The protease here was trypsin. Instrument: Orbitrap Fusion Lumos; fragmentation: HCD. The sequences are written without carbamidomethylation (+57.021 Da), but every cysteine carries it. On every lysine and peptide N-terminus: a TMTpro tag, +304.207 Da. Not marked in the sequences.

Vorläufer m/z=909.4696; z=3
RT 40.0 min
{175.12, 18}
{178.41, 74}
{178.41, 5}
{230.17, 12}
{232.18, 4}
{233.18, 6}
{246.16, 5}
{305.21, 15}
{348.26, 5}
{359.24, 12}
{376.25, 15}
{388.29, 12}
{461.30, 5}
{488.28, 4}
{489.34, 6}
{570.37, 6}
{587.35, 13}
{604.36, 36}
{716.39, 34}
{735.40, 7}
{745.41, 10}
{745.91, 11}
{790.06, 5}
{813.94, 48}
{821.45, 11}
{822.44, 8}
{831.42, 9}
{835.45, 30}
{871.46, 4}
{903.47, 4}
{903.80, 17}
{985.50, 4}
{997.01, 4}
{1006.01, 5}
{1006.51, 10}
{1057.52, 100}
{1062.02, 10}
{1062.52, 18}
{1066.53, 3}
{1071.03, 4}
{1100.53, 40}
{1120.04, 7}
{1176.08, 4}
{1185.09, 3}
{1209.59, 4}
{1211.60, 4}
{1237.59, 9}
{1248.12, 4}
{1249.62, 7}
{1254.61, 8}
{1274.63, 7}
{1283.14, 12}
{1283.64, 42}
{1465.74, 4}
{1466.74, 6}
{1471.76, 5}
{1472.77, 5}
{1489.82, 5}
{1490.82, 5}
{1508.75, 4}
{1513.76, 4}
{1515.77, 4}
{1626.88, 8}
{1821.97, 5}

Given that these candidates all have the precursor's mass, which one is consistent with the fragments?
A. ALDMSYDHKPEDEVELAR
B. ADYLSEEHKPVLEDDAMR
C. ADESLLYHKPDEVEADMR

Which one? A, ALDMSYDHKPEDEVELAR.

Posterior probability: 0.99
Annotation:
175.12	y1
246.16	y2
359.24	y3
488.28	y4
587.35	y5
716.39	y6
831.42	y7
1057.52	y9
1489.82	y10
745.41	y10(2+)
1626.88	y11
813.94	y11(2+)
871.46	y12(2+)
1062.02	y15(2+)
1176.08	y17(2+)
376.25	b1
489.34	b2
604.36	b3
735.40	b4
822.44	b5
985.50	b6
1100.53	b7
1237.59	b8
835.45	b9(2+)
1006.01	b12(2+)
997.01	b12-H2O(2+)
348.26	a1
1209.59	a8
903.47	prec-H2O(3+)
903.80	prec-NH3(3+)
570.37	internal-HK
305.21	cleaved tag
745.91	y10(2+) 13C
1006.51	b12(2+) 13C
1062.52	y15(2+) 13C
1490.82	y10 13C